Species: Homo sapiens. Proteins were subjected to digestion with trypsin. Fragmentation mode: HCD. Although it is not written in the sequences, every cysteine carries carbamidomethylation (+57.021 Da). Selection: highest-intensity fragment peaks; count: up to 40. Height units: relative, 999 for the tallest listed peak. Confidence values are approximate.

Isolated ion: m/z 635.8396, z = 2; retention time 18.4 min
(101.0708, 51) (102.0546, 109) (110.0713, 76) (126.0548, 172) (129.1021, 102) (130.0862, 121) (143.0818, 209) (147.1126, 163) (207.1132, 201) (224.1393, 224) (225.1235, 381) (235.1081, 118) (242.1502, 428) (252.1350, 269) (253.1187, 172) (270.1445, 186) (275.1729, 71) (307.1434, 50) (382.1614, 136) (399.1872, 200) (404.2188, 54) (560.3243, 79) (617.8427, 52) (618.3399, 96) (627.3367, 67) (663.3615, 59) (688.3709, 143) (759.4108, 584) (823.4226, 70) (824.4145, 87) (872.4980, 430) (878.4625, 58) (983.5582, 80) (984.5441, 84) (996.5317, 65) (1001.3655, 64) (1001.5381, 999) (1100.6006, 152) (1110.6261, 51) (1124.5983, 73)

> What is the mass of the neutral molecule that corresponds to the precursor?
1269.665 Da, calculated as (m/z − 1.00728) × 2.

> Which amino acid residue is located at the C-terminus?
Lysine, K.

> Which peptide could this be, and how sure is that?
(ac)-QVEIAQREGAK (near certain, 99%)

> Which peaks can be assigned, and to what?
1001.54 y9 | 759.41 y7 | 872.50 y8 | 242.15 a2 | 252.14 b2-H2O | 143.08 a1 | 399.19 b3 | 270.14 b2 | 253.12 b2-NH3 | 147.11 y1 | 1100.60 y10 | 688.37 y6 | 382.16 b3-NH3 | 130.09 y1-NH3 | 102.05 imm. E | 129.10 y1-H2O | 560.32 y5 | 275.17 y3 | 627.34 precursor-NH3²⁺ | 404.22 y4 | 101.07 imm. Q

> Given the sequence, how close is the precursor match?
The deviation from the calculated m/z of 635.8411 is -2.4 ppm.